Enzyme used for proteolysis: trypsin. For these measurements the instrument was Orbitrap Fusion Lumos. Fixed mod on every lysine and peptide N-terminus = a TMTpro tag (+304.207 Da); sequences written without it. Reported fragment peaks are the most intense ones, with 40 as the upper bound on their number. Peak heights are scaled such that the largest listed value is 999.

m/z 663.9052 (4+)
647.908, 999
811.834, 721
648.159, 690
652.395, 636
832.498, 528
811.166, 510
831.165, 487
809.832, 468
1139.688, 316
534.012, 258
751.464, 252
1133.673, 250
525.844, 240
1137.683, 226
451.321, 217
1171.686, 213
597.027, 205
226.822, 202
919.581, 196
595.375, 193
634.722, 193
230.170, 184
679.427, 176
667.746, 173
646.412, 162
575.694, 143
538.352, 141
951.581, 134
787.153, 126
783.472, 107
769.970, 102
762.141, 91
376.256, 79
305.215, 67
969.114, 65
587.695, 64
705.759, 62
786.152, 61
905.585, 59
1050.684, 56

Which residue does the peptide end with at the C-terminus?
K, lysine.

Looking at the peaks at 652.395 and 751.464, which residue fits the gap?
The peaks are 99.069 apart, matching valine (V) with residue mass 99.068.

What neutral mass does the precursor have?
2651.592 Da; that is (m/z − 1.00728) times 4.

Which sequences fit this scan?
ALKEPARPM[Oxidation]VAIVGGSK - 99%

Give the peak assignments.
whole tag: 305.22
b1: 376.26
y1: 451.32
b4(2+): 525.84
y2: 538.35
y3: 595.38
b11(3+): 597.03
b12(3+): 634.72
parent-CH4SO(4+): 647.91
parent-CH4SO(4+) M+1: 648.16
y4: 652.40
b13(3+): 667.75
b7-NH3(2+): 679.43
b15(3+): 705.76
y5: 751.46
b12(2+): 951.58
b4: 1050.68